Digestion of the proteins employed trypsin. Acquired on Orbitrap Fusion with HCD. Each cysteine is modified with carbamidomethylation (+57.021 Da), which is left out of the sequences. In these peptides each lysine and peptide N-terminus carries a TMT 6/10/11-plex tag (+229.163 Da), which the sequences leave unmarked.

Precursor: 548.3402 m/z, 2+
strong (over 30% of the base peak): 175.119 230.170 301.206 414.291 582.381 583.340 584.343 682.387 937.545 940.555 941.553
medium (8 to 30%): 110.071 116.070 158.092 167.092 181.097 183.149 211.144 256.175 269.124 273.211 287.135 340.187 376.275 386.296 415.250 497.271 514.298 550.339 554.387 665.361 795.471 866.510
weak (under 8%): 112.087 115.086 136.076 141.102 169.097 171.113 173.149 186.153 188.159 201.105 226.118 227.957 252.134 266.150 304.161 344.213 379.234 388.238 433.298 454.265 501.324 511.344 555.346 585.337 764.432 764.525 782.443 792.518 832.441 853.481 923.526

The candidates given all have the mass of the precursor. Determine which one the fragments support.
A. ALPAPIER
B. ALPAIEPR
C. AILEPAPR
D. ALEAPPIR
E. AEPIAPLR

Answer: A, ALPAPIER. Matched b and y fragment ions: 11 for A, 9 for B, 5 for C, 5 for D and 3 for E.

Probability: 0.99
Annotated peaks: 112.087 imm R-NH3 | 141.102 internal-PA-CO | 158.092 y1-NH3+ | 169.097 internal-PA | 175.119 y1+ | 183.149 internal-LP-CO | 211.144 internal-LP | 230.170 whole tag | 266.150 internal-PAP | 273.211 a1+ | 287.135 y2-NH3+ | 301.206 b1+ | 304.161 y2+ | 340.187 internal-PIE | 379.234 internal-LPAP | 386.296 a2+ | 414.291 b2+ | 497.271 y4-NH3+ | 511.344 b3+ | 514.298 y4+ | 554.387 a4+ | 582.381 b4+ | 585.337 y5+ | 665.361 y6-NH3+ | 682.387 y6+ | 764.525 a6+ | 792.518 b6+ | 795.471 y7+